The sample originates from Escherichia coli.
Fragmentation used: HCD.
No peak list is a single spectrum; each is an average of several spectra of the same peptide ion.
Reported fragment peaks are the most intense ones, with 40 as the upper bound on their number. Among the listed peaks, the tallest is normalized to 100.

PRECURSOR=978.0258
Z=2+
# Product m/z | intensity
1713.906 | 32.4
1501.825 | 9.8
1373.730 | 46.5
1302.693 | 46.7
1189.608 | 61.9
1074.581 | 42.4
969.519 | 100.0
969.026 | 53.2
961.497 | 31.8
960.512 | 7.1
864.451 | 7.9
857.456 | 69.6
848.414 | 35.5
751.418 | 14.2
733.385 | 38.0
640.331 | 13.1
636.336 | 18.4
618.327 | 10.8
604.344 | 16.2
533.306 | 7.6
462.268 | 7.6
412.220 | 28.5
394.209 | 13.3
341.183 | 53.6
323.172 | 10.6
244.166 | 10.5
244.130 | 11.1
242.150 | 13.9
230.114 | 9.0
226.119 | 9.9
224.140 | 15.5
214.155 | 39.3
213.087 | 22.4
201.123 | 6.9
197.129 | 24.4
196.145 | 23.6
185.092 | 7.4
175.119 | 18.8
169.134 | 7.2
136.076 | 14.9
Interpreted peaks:
175.119	y1
462.268	y4
533.306	y5
604.344	y6
733.385	y7
848.414	y8
961.497	y9
1074.581	y10
1189.608	y11
1302.693	y12
1373.730	y13
1501.825	y14
751.418	y14(2+)
1713.906	y16
857.456	y16(2+)
242.150	b2
224.140	b2-H2O
636.336	b6-NH3
864.451	b8-NH3
214.155	a2
969.026	precursor-H2O(2+)
969.519	precursor-NH3(2+)
185.092	PD-CO internal
201.123	SI internal
213.087	PD internal
230.114	AAS internal
244.130	DK internal
341.183	PDK internal
412.220	PDKA internal
640.331	PDKAID internal
Best candidate: QLPDKAIDLIDEAASSIR
Estimated probability: 99%
Monoisotopic mass: 1954.0371 Da; Protein: Chaperone protein ClpB (clpB, P63284); Organism: Escherichia coli